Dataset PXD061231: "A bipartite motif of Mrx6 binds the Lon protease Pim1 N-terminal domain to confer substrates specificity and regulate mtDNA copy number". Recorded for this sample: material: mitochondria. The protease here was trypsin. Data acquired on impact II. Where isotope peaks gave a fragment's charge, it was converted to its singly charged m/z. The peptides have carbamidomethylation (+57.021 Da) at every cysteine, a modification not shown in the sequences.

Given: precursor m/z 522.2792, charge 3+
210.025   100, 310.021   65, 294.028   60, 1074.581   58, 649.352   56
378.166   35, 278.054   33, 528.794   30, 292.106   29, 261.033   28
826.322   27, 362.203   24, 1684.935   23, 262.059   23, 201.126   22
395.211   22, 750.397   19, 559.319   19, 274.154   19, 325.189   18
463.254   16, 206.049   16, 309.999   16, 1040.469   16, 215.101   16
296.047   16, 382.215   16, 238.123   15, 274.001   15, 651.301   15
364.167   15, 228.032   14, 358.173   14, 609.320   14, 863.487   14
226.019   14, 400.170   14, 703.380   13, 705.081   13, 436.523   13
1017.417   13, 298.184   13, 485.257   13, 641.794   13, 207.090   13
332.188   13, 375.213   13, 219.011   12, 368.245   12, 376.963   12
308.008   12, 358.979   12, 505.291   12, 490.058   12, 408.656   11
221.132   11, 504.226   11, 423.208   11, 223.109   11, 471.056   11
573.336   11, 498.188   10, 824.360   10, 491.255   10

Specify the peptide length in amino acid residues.
It contains 14 residues.

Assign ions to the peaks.
y3 +SQK 362.203 | y6 +SSI 649.352 | y7 +T 750.397 | y8 +L 863.487 | y10 +PN 1074.581 | b2 +DV 215.101 | b3 +Y 378.166 | b4 +I 491.255 | y10-H2O++ 528.794 | a4 463.254 | internal-IPN 325.189

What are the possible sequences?
1. DVYIPNLTSSISQK, confident, 99%

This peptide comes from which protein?
Phosphatidate phosphatase APP1 (APP1, P53933), residues 41 to 54.

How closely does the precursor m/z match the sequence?
The deviation from the calculated m/z of 522.2788 is +0.9 ppm.